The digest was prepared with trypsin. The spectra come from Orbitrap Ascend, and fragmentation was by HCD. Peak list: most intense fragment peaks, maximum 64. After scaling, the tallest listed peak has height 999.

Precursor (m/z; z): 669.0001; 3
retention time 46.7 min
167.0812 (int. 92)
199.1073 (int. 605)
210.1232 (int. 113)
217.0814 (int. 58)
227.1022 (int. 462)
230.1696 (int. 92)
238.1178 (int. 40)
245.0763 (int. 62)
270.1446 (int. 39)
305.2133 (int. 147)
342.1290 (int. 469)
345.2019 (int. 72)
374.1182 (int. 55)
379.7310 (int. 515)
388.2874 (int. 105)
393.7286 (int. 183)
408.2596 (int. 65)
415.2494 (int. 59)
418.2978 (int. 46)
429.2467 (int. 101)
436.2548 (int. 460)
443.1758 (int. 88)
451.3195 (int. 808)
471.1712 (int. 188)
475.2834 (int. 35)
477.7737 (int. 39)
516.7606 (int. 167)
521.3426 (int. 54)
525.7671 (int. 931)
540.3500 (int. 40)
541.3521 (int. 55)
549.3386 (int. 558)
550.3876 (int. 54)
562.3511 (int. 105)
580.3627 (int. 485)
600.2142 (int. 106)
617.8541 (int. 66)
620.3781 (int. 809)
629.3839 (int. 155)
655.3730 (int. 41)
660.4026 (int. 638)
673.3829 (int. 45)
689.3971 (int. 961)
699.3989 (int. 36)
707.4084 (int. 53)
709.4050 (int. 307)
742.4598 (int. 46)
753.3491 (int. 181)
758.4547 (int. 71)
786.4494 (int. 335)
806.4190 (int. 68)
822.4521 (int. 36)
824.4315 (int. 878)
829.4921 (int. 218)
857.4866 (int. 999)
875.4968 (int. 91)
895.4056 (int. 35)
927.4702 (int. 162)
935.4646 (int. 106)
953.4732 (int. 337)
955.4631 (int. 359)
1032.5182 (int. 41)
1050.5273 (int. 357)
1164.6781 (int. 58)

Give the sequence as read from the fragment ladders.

Precursor m/z 669.0001, charge 3+, neutral mass 2003.978 Da.

y ions in order from the C-terminus, measured from water plus a proton (19.018):
y1 451.3195: +432.3017 = K(+304.21)
y2 580.3627: +129.0432 = E
y3 709.4050: +129.0423 = E
y4 824.4315: +115.0265 = D
y5 953.4732: +129.0417 = E
y6 1050.5273: +97.0541 = P
Difference between MH+ and the last y ion: 954.46 = residues left unassigned

Reading from the N-terminal end, the b series starts at a proton (1.007):
b1 436.2548: +435.2475 = M with the terminal +304.21
b2 549.3386: +113.0838 = L/I
b3 620.3781: +71.0395 = A
b 955.4631: +335.0850 = residues left unassigned

That gives (+304.21)-MLA<335.0850>PEDEEK(+304.21); these steps do not settle the rest. I and L are not distinguished.

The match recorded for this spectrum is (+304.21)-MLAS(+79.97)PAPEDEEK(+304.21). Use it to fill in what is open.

S(+79.97)PA accounts for the 335.0850 gap (calc. 335.088).
Calculated mass 2003.977 Da; observed 2003.978 Da.

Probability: 0.99
Assigned peaks: 857.4866 = b6-H3PO4; 689.3971 = b4-H3PO4; 525.7671 = y6 2+; 824.4315 = y4; 620.3781 = b3; 451.3195 = y1; 199.1073 = int(PE-CO); 549.3386 = b2; 580.3627 = y2; 342.1290 = int(PED); 227.1022 = int(PE); 436.2548 = b1; 955.4631 = b6; 1050.5273 = y6; 953.4732 = y5; 786.4494 = b5-H3PO4; 709.4050 = y3; 471.1712 = int(PEDE); 516.7606 = y6-H2O 2+; 927.4702 = a6; 305.2133 = cleaved tag; 600.2142 = int(PEDEE); 935.4646 = y5-H2O; 562.3511 = y2-H2O; 806.4190 = y4-H2O; 408.2596 = a1; 245.0763 = int(ED); 217.0814 = int(ED-CO); 374.1182 = int(EDE); 521.3426 = a2; 1032.5182 = y6-H2O